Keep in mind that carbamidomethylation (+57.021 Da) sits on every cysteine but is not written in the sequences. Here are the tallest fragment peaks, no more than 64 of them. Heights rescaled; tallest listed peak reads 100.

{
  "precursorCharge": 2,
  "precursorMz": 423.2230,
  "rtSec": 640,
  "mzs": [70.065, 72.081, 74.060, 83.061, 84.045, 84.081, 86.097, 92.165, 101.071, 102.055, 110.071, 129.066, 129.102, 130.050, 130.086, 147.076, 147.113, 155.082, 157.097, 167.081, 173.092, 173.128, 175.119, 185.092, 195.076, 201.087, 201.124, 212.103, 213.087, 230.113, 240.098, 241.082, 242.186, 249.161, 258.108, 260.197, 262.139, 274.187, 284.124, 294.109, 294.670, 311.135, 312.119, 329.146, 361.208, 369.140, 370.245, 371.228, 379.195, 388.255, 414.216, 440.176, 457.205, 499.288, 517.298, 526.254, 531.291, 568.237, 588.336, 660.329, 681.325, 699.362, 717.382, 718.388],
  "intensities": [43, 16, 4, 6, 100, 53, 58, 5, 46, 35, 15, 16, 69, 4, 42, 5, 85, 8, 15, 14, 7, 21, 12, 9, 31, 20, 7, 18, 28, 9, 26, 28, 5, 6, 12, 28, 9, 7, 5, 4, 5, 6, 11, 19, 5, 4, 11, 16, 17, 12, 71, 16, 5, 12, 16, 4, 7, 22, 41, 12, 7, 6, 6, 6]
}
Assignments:
- y1, 147.113
- y2, 260.197
- y3, 388.255
- y4, 517.298
- y5, 588.336
- y5 2+, 294.670
- y6, 717.382
- b2, 258.108
- b3, 329.146
- y1-H2O, 129.102
- y1-NH3, 130.086
- y2-H2O, 242.186
- y3-H2O, 370.245
- y3-NH3, 371.228
- y4-H2O, 499.288
- y6-H2O, 699.362
- b2-H2O, 240.098
- b2-NH3, 241.082
- b3-H2O, 311.135
- b3-NH3, 312.119
- b4-H2O, 440.176
- b5-H2O, 568.237
- b6-H2O, 681.325
- a1, 101.071
- a2, 230.113
- prec-H2O 2+, 414.216
- int EA-CO, 173.092
- int EA, 201.087
- imm(E-H2O), 84.045
- imm(K-NH3), 84.081
- imm(L/I), 86.097
- imm(E), 102.055
Peptide call: QEAEQLK
Probability: 0.99
Formula: C35H60N10O14 | Monoisotopic mass: 844.4290 Da | Explained intensity: 71%

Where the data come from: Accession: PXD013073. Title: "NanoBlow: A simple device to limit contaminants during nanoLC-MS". The origin of the sample is Mus musculus. The sample: material: brain tryptic digest; dose: 500 ng peptide injected. Peptides were generated by digestion with trypsin. The spectra come from Q Exactive, and fragmentation was by HCD.